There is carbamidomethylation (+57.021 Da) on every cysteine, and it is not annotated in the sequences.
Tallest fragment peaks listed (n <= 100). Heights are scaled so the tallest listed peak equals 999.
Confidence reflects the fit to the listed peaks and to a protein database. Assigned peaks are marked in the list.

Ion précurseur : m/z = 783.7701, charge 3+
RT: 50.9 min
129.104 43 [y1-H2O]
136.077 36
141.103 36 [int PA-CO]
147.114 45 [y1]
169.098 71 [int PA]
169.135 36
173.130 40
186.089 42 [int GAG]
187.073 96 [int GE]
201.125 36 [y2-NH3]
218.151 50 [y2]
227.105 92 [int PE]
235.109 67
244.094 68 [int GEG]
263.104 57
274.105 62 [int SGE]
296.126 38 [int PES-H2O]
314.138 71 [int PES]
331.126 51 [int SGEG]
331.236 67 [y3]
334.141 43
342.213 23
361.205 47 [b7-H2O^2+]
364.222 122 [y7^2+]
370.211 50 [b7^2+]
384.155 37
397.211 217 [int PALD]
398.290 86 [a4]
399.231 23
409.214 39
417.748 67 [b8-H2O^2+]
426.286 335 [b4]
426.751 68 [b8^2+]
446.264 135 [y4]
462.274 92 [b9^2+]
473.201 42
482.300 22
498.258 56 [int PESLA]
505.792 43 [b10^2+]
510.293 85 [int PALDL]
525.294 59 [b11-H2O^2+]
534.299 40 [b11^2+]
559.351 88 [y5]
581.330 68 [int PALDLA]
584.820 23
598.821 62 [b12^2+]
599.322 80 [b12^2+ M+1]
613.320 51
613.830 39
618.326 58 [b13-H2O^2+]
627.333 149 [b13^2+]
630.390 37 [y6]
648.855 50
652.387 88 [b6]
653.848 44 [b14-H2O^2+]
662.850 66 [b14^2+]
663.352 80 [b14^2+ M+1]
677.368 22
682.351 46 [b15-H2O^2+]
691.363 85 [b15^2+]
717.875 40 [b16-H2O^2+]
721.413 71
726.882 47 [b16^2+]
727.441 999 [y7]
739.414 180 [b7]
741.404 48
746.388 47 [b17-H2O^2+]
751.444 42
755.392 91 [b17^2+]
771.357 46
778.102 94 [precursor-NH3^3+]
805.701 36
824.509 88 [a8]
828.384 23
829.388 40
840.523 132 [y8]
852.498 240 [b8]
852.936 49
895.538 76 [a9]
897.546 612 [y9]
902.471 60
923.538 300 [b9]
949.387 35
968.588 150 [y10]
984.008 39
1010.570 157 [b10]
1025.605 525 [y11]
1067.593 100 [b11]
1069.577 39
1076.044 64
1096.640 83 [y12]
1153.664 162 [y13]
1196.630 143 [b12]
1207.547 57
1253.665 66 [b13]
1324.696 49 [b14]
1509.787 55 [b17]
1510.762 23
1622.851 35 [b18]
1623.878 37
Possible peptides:
1. IRGVPESLASGEGAGAGLPALDLAK - 0.99
Mods: none | Molecular formula: C102H173N29O34 | Theoretical neutral mass: 2348.2700 Da | Share of listed intensity explained: 85% | Bond coverage: 20 of 24 | Protein: Putative hydrolase DDAH2 (DDAH2, O95865) | Position in protein: 16-40 | Protein's organism: Homo sapiens | Precursor neutral mass: 2348.288 Da | Residues whose order the peaks leave open: I1-V4, P5-E6

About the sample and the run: Material from Homo sapiens was analysed. Ions fragmented via HCD.